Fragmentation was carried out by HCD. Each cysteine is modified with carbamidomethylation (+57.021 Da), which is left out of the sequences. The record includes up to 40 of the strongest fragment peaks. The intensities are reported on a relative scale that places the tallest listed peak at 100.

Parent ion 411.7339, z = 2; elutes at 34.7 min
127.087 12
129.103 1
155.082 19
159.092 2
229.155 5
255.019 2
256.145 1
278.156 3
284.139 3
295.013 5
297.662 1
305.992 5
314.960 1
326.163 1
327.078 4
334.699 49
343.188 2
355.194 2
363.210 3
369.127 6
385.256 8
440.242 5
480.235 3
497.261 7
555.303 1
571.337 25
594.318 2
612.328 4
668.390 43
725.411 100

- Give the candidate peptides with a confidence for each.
  PGPWRPL
Confidence: firm, 99%

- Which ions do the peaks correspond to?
  y2 (229.155); y3 (385.256); y4 (571.337); y5 (668.390); y5(2+) (334.699); y6 (725.411); y6(2+) (363.210); b2 (155.082); b5 (594.318); b5(2+) (297.662); a2 (127.087); int PW-CO (256.145); int PW (284.139); int WR (343.188); int PWR (440.242); int GPWR (497.261); Imm-W (159.092)

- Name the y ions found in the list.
  y2, y3, y4, y5 and y6.

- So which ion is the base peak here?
  The m/z 725.411 peak is y6, meaning the last 6 residues (GPWRPL), charge 1+.

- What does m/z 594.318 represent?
  Peak at m/z 594.318, assigned b5: the first 5 residues (PGPWR), charge 1+.

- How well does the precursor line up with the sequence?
  The expected m/z is 411.7347, making the error -1.9 ppm.